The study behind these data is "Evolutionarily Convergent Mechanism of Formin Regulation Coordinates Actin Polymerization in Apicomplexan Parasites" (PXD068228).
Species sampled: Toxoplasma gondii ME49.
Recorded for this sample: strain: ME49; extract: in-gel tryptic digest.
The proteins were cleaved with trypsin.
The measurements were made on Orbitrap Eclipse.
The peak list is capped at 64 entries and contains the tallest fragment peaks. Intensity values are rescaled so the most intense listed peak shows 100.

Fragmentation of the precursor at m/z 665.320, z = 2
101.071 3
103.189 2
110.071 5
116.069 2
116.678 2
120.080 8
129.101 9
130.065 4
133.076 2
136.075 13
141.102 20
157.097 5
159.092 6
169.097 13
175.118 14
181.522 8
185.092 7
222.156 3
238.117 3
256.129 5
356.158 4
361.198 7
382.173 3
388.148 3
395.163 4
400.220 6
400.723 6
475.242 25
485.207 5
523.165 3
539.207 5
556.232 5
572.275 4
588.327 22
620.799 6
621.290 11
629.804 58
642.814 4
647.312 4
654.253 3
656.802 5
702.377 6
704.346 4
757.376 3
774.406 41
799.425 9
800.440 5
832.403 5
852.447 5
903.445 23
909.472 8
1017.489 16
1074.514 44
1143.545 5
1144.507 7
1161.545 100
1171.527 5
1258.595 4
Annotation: 175.118 y1 +R; 361.198 y2 +W; 475.242 y3 +N; 588.327 y4 +I; 774.406 y5 +W; 903.445 y6 +E; 1017.489 y7 +N; 1074.514 y8 +G; 1161.545 y9 +S; 1258.595 y10 +P; 629.804 y10++; 169.097 b2 +AP; 256.129 b3 +S; 556.232 b6 +GNE; 757.376 y5-NH3; 1143.545 y9-H2O; 1144.507 y9-NH3; 572.275 y9-H2O++; 620.799 y10-H2O++; 621.290 y10-NH3++; 238.117 b3-H2O; 539.207 b6-NH3; 141.102 a2; 656.802 prec-NH3++; 157.097 int(PS-CO); 185.092 int(PS); 356.158 int(PSGN); 388.148 int(SGNE); 159.092 imm W
Potential peptides:
* APSGNEWINWR | very strong, 99%
Chemical formula: C60H84N18O17
Cleavages seen: 10 of 10
Protein match: Uncharacterized protein (TGME49_275650, S8GTL7)
Residues: 589-599
Measured neutral mass: 1328.625 Da
Order not shown by the fragments: none